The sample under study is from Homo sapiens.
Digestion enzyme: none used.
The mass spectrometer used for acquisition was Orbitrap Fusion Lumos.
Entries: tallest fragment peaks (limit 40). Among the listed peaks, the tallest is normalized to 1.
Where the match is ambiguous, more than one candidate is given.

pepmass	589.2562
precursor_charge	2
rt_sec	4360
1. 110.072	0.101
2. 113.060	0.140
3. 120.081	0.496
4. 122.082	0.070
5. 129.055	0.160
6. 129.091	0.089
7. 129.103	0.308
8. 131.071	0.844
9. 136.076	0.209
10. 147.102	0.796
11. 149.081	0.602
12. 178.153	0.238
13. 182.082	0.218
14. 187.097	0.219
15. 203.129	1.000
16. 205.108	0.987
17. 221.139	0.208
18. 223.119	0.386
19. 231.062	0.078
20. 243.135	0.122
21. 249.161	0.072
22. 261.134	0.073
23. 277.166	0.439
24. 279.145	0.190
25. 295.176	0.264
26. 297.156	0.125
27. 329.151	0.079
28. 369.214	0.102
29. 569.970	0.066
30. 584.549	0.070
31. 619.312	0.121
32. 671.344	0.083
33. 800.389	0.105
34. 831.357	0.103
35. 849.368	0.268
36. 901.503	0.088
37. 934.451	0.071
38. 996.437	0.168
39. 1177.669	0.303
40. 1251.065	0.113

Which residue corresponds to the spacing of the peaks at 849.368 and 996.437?
Between the peaks lies a gap of 147.069, matching phenylalanine (F), for which the residue mass is 147.068.

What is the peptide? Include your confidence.
  DDFEDKVFY - firm

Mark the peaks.
y1 = 182.08 | y2 = 329.15 | y5 = 671.34 | y6 = 800.39 | b2 = 231.06 | b7 = 849.37 | b8 = 996.44 | b7-H2O = 831.36 | immonium F = 120.08 | immonium Y = 136.08

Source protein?
Interferon-induced protein with tetratricopeptide repeats 2 (IFIT2, P09913), residues 32 to 40.

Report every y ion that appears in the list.
y1, y2, y5 and y6.

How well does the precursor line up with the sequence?
Theory gives m/z 589.2560; the error is then +0.3 ppm.